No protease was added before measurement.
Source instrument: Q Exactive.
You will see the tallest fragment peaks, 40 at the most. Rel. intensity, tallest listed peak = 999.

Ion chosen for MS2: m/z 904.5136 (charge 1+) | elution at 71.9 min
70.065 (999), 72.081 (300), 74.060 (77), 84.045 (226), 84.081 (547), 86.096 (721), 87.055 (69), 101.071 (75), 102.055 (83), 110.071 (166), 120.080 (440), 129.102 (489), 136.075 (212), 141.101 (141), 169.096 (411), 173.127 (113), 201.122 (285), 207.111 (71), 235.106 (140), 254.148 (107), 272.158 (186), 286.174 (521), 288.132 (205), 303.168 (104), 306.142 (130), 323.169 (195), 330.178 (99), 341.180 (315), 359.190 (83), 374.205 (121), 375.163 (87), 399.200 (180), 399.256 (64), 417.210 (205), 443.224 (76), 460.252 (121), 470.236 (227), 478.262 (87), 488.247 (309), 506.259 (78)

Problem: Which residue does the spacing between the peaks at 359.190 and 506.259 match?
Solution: Subtraction gives 147.069, which matches the residue mass of phenylalanine (F) (147.068).

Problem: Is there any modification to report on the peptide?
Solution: No, none.

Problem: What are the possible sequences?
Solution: SLASFIPAV
Estimated confidence: 99%

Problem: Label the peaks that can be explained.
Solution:
- 70.065: immonium P
- 72.081: immonium V
- 86.096: immonium L/I
- 120.080: immonium F
- 141.101: internal-PA-CO
- 169.096: internal-PA
- 173.127: a2
- 201.122: b2
- 207.111: internal-SF-CO
- 235.106: internal-SF
- 272.158: b3
- 286.174: y3
- 288.132: internal-ASF-H2O
- 306.142: internal-ASF
- 341.180: b4-H2O
- 359.190: b4
- 399.256: y4
- 478.262: a5
- 488.247: b5-H2O
- 506.259: b5